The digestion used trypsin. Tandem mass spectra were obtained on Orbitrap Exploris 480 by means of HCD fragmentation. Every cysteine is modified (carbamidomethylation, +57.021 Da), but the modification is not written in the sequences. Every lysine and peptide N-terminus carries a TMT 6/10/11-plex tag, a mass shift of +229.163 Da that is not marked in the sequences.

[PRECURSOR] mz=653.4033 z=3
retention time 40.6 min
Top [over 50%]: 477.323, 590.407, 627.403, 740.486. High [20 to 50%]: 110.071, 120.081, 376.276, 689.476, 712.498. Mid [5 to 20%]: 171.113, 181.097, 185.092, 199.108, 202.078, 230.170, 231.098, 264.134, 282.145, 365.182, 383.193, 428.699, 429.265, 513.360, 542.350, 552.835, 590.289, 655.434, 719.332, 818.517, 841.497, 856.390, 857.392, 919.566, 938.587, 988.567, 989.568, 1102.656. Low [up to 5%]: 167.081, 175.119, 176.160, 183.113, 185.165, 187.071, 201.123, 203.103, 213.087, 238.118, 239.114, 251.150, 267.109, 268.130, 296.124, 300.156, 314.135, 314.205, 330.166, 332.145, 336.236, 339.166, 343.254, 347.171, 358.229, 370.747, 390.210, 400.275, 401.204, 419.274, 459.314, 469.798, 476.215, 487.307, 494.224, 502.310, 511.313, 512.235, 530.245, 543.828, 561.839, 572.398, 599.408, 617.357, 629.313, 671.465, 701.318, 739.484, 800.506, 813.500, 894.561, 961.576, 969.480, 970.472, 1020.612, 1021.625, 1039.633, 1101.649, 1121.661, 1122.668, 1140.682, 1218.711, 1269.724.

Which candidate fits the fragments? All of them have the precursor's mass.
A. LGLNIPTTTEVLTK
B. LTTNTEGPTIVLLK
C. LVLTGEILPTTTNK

A, namely LGLNIPTTTEVLTK. The matched b and y ions number 18 for A, 2 for B and 3 for C.

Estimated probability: 0.99
Peak labels:
171.113 → int. GL
181.097 → int. PT-H2O
185.092 → int. TT-H2O
199.108 → int. PT
203.103 → int. TT
213.087 → int. TE-H2O
230.170 → cleaved tag
231.098 → int. TE
282.145 → int. PTT-H2O
300.156 → int. PTT
314.135 → int. TTE-H2O
314.205 → int. VLT
330.166 → int. TEV
332.145 → int. TTE
336.236 → y4-H2O^2+
343.254 → b1
376.276 → y1
400.275 → b2
401.204 → int. PTTT
459.314 → y2-H2O
477.323 → y2
513.360 → b3
530.245 → int. PTTTE
572.398 → y3-H2O
590.407 → y3
599.408 → a4
627.403 → b4
629.313 → int. PTTTEV
671.465 → y4-H2O
689.476 → y4
740.486 → b5
800.506 → y5-H2O
818.517 → y5
919.566 → y6
938.587 → b7
1020.612 → y7
1021.625 → b8-H2O
1039.633 → b8
1121.661 → y8
1122.668 → b9-H2O
1140.682 → b9
1218.711 → y9
1269.724 → b10
Another precursor seems to contribute: QALLGEFLHEAENTR [z=3] - y1 175.119, y3 390.210, b2 429.265, b3 542.350, y5 590.289, b4 655.434, y6 719.332, b6 841.497, y7 856.390, y8 969.480, b7 988.567, b8 1101.649